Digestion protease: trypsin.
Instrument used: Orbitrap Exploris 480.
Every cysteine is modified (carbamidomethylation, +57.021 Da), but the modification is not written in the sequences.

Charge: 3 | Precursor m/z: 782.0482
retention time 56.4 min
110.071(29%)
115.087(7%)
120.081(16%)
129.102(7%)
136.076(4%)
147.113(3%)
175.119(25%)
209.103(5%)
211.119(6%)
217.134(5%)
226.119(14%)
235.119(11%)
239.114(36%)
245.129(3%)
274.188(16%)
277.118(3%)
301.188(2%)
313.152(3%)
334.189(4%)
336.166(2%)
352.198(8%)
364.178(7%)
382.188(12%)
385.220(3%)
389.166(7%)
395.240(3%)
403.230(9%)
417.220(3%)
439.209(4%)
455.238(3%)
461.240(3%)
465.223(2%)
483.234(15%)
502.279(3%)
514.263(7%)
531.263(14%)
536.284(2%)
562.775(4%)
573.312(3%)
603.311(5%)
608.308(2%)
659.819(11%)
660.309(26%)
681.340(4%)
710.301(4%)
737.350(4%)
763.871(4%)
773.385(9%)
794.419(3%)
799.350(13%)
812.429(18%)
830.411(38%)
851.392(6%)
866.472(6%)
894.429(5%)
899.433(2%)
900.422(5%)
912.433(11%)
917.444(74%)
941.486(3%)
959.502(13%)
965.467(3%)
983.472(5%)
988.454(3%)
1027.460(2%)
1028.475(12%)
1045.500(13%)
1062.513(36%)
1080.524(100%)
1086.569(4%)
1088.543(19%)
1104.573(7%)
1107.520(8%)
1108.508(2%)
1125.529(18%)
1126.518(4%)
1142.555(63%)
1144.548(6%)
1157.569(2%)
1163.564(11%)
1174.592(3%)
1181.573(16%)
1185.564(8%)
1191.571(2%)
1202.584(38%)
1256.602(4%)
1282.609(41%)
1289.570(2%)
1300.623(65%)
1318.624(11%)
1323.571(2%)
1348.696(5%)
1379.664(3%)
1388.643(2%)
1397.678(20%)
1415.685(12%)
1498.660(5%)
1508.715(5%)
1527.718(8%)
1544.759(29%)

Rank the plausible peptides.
{"LTHPSYLFENPQSGLENNQR": 0.99}

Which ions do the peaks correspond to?
- 110.071: imm(H)
- 120.081: imm(F)
- 136.076: imm(Y)
- 175.119: y(1)
- 211.119: internal TH-CO
- 226.119: internal PQ
- 235.119: internal HP
- 239.114: internal TH
- 277.118: internal FE
- 313.152: internal PQS
- 334.189: b(3)-H2O
- 336.166: internal THP
- 352.198: b(3)
- 417.220: y(3)
- 461.240: internal PSYL
- 531.263: y(4)
- 536.284: b(5)
- 562.775: y(10)-H2O^2
- 608.308: internal PSYLF
- 660.309: y(5)
- 681.340: b(6)-H2O
- 737.350: internal PSYLFE
- 773.385: y(6)
- 794.419: b(7)-H2O
- 812.429: b(7)
- 830.411: y(7)
- 899.433: y(8)-H2O
- 900.422: y(8)-NH3
- 917.444: y(8)
- 941.486: b(8)-H2O
- 959.502: b(8)
- 988.454: y(17)-NH3^2
- 1028.475: y(9)-NH3
- 1045.500: y(9)
- 1088.543: b(9)
- 1107.520: y(19)-NH3^2
- 1125.529: y(10)-NH3
- 1142.555: y(10)
- 1174.592: a(10)
- 1185.564: b(10)-NH3
- 1202.584: b(10)
- 1256.602: y(11)
- 1282.609: b(11)-NH3

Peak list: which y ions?
y1, y3, y4, y5, y6, y7, y8, y9, y10 and y11.